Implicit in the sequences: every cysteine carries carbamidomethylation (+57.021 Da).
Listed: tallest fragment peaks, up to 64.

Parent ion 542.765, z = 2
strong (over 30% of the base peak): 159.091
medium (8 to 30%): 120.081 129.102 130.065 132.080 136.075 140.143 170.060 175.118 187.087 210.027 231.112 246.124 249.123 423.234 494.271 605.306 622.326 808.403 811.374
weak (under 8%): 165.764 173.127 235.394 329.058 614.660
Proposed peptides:
* EFWQAFTR (confidence 99%)
Modified residues: none
Elemental formula: C52H69N13O13
Calculated monoisotopic mass: 1083.5138 Da
Explained intensity: 58%
Cleavages seen: 5 of 7
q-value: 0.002
Neutral mass: 1083.515 Da
Residues whose order the peaks leave open: E1-F2, F6-T7
Peak annotations: y1 +R = 175.12 | y3 +FT = 423.23 | y4 +A = 494.27 | y5 +Q = 622.33 | y6 +W = 808.40 | y5-NH3 = 605.31 | a2 = 249.12 | immonium F = 120.08 | immonium W = 159.09

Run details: Cleaved with trypsin. MS used: Orbitrap Fusion. Where isotope peaks gave a fragment's charge, it was converted to its singly charged m/z.